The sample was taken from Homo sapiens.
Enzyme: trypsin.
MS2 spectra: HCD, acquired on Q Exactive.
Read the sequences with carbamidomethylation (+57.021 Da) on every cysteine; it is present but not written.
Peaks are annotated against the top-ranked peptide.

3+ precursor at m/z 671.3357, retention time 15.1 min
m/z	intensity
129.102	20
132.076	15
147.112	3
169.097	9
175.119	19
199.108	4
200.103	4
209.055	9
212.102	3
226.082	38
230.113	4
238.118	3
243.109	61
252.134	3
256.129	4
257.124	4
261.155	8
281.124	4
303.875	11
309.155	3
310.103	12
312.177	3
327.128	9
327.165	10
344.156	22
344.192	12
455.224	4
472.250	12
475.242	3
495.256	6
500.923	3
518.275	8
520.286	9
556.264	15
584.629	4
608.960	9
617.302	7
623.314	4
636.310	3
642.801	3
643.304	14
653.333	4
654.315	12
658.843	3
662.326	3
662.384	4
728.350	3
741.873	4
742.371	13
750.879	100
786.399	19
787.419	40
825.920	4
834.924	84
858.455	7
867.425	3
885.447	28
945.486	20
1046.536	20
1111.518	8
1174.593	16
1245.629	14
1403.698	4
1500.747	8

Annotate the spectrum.
175.12  y1 +R
312.18  y2 +H
475.24  y3 +Y
787.42  y6 +PSK
858.46  y7 +A
945.49  y8 +S
1046.54  y9 +T
1174.59  y10 +Q
1245.63  y11 +A
623.31  y11++
658.84  y12++ +A
1403.70  y13 +S
1500.75  y14 +P
750.88  y14++
786.40  y15++ +A
834.92  y16++ +P
885.45  y17++ +T
243.11  b2 +NQ
344.16  b3 +T
741.87  y14-H2O++
742.37  y14-NH3++
825.92  y16-H2O++
226.08  b2-NH3
327.13  b3-NH3
169.10  int PA
199.11  int TP
200.10  int AQ
212.10  int QT-H2O
230.11  int QT
238.12  int APS-H2O
256.13  int APS
309.16  int QTP-H2O
327.17  int QTP
455.22  int PSAAQ
495.26  int PAPSAA

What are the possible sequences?
NQTPAPSAAQTSAPSKYHR, 99%

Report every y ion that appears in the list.
y1, y2, y3, y6, y7, y8, y9, y10, y11, y12, y13, y14, y15, y16 and y17.